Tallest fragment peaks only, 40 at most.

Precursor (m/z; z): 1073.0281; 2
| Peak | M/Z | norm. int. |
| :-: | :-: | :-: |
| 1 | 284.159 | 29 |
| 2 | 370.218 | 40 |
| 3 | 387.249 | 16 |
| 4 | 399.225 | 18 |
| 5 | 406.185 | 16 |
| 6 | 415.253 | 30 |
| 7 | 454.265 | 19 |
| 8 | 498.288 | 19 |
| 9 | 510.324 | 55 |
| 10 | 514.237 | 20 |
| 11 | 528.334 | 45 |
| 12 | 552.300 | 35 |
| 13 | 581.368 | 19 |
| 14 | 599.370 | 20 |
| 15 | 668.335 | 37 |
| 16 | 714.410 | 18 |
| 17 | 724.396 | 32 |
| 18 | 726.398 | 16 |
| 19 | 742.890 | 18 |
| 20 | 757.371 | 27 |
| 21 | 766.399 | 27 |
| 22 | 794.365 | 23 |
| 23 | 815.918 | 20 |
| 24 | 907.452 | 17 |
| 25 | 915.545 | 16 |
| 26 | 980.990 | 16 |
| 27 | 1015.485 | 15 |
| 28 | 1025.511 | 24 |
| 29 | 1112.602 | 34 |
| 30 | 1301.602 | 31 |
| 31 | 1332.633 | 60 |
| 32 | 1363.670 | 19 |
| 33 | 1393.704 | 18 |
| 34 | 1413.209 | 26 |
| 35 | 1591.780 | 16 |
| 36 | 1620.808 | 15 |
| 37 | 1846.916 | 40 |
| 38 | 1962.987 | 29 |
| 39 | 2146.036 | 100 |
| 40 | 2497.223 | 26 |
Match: TTVLLADMNDFGTVN(deam)EIYK
Match probability: 40%
Precursor neutral mass: 2144.042 Da
Fragment annotation: 284.159 is b3-H2O, 415.253 is b4, 510.324 is b5-H2O, 528.334 is b5, 552.300 is y4, 581.368 is b6-H2O, 599.370 is b6, 714.410 is b7, 766.399 is y6, 907.452 is y8-NH3

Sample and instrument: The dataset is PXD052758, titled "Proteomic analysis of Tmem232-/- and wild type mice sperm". The sample analysed here came from Mus musculus. Digestion protease: trypsin. Instrument: timsTOF Pro. Charge deconvolution was applied to those fragments whose charge was readable.